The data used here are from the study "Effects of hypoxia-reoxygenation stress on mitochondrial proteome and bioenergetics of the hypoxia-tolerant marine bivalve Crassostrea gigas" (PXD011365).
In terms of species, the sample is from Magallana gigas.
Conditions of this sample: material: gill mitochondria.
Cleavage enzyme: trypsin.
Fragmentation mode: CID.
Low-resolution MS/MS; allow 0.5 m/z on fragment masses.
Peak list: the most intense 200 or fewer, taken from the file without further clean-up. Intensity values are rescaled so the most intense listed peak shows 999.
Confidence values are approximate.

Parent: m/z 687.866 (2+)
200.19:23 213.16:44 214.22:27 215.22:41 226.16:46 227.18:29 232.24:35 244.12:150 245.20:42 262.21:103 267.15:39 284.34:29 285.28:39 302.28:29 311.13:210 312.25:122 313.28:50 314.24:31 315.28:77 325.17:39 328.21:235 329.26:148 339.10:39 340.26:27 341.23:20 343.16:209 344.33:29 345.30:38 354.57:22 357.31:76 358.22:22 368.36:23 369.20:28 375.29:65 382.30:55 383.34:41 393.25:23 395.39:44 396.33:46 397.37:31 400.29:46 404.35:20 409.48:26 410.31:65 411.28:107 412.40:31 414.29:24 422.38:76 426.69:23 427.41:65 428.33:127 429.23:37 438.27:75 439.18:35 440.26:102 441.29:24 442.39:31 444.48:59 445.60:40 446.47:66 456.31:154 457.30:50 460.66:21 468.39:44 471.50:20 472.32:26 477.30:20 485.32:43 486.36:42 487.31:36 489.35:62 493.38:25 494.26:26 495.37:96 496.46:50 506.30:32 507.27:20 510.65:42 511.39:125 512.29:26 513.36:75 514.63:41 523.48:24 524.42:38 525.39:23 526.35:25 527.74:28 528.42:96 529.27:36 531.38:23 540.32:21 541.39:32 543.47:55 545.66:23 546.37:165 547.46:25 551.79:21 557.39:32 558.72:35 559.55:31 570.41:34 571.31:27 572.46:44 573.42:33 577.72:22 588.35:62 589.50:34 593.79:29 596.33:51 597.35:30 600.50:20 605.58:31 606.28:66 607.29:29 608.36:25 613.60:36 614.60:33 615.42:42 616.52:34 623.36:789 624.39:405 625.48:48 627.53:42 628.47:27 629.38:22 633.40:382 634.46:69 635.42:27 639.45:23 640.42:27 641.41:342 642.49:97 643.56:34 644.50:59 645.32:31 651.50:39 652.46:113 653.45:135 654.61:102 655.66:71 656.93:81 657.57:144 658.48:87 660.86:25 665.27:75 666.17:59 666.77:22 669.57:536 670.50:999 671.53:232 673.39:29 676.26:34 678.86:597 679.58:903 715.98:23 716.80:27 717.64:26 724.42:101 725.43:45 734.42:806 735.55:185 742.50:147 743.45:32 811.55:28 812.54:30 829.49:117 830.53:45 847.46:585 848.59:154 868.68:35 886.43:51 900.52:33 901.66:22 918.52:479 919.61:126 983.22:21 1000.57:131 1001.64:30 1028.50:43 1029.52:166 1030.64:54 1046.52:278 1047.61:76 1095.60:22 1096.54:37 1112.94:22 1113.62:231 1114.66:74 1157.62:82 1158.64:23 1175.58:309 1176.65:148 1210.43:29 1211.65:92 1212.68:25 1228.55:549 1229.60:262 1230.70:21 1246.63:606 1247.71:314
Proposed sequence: KAEQALTSGNLDK [0.99]
PTMs: none
Formula: C57H99N17O22
Explained intensity: 52%
Bonds covered: 12 of 12
Measured neutral mass: 1373.717 Da
Order not fixed by the main ion series: none
Ion assignments: 262.21: y2, 375.29: y3, 489.35: y4, 546.37: y5, 633.40: y6, 734.42: y7, 847.46: y8, 918.52: y9, 1046.52: y10, 1175.58: y11, 1246.63: y12, 200.19: b2, 329.26: b3, 528.42: b5, 641.41: b6, 742.50: b7, 829.49: b8, 886.43: b9, 1000.57: b10, 1113.62: b11, 1228.55: b12, 244.12: y2-H2O, 900.52: y9-H2O, 1029.52: y10-NH3, 1157.62: y11-H2O, 311.13: b3-H2O, 440.26: b4-NH3, 511.39: b5-NH3, 623.36: b6-H2O, 724.42: b7-H2O, 1095.60: b11-H2O, 1096.54: b11-NH3, 1211.65: b12-NH3, 678.86: p-H2O^2+, 441.29: b4-NH3 isotope, 512.29: b5-NH3 isotope, 547.46: y5 isotope, 624.39: b6-H2O isotope, 634.46: y6 isotope, 642.49: b6 isotope, 735.55: y7 isotope, 743.45: b7 isotope, 848.59: y8 isotope, 901.66: y9-H2O isotope, 919.61: y9 isotope, 1001.64: b10 isotope, 1030.64: y10-NH3 isotope, 1047.61: y10 isotope, 1114.66: b11 isotope, 1176.65: y11 isotope, 1212.68: b12-NH3 isotope, 1247.71: y12 isotope